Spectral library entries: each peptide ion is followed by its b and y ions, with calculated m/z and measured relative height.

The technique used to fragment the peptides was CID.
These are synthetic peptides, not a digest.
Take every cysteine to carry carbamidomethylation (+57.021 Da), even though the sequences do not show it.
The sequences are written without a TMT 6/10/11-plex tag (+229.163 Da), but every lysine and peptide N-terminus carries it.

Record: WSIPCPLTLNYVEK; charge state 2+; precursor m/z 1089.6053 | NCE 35
376.28 [5] [y1],
416.25 [11] [b1],
503.28 [30] [b2],
505.32 [6] [y2],
604.39 [5] [y3],
616.37 [41] [b3],
713.42 [1] [b4],
767.45 [7] [y4],
781.93 [5] [y11++],
838.47 [1] [y12++],
873.45 [8] [b5],
881.49 [12] [y5],
881.98 [4] [y13++],
994.58 [7] [y6],
1095.62 [4] [y7],
1184.63 [4] [b8],
1208.71 [1] [y8],
1297.72 [4] [b9],
1305.76 [18] [y9],
1411.76 [3] [b10],
1465.79 [4] [y10],
1562.84 [100] [y11],
1574.82 [2] [b11],
1673.89 [4] [b12],
1675.93 [4] [y12],
1762.96 [8] [y13],
1802.93 [3] [b13]

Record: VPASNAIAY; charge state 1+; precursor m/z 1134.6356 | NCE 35
329.24 [5] [b1],
497.33 [5] [b3],
584.36 [6] [b4],
698.40 [16] [b5],
769.44 [54] [b6],
806.40 [50] [y8],
882.52 [100] [b7],
953.56 [87] [b8]

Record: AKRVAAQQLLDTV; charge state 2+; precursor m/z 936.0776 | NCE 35
592.39 [3] [b7++],
656.42 [15] [b8++],
712.96 [16] [b9++],
769.50 [11] [b10++],
814.57 [1] [b3],
827.01 [100] [b11++],
877.54 [5] [b12++],
913.63 [2] [b4],
984.67 [2] [b5],
1055.71 [2] [b6],
1183.77 [2] [b7]

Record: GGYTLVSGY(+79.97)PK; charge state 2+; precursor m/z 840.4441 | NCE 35
287.19 [3] [b1],
344.21 [7] [b2],
376.28 [11] [y1],
473.33 [91] [y2],
480.24 [2] [y6++],
507.28 [18] [b3],
608.32 [31] [b4],
716.36 [7] [y3],
721.41 [72] [b5],
773.38 [42] [y4],
820.48 [100] [b6],
860.41 [92] [y5],
907.51 [35] [b7],
959.48 [37] [y6],
964.53 [13] [b8],
1072.56 [19] [y7],
1173.61 [17] [y8],
1207.56 [51] [b9],
1304.61 [2] [b10],
1336.68 [4] [y9],
1393.70 [5] [y10]

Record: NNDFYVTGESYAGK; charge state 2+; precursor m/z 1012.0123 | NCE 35
344.21 [5] [b1],
376.28 [12] [y1],
433.30 [16] [y2],
458.26 [9] [b2],
504.33 [14] [y3],
573.28 [100] [b3],
667.40 [11] [y4],
720.35 [28] [b4],
754.43 [39] [y5],
840.41 [4] [y13++],
883.41 [58] [b5],
940.49 [25] [y7],
982.48 [58] [b6],
1041.54 [54] [y8],
1083.53 [7] [b7],
1140.55 [42] [b8],
1269.59 [21] [b9],
1303.67 [18] [y10],
1356.63 [7] [b10],
1450.74 [56] [y11],
1519.69 [5] [b11],
1565.77 [5] [y12],
1590.73 [7] [b12],
1647.75 [7] [b13],
1679.81 [2] [y13]

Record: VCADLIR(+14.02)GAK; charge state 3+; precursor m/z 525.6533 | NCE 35
329.24 [9] [b1],
376.28 [3] [y1],
394.27 [1] [y5++],
447.31 [4] [y2],
450.81 [100] [y6++],
489.27 [2] [b2],
504.33 [16] [y3],
508.33 [1] [y7++],
536.31 [3] [b7++],
543.85 [1] [y8++],
560.31 [1] [b3],
623.86 [12] [y9++],
674.45 [2] [y4],
675.33 [40] [b4],
788.42 [8] [b5],
901.50 [4] [b6]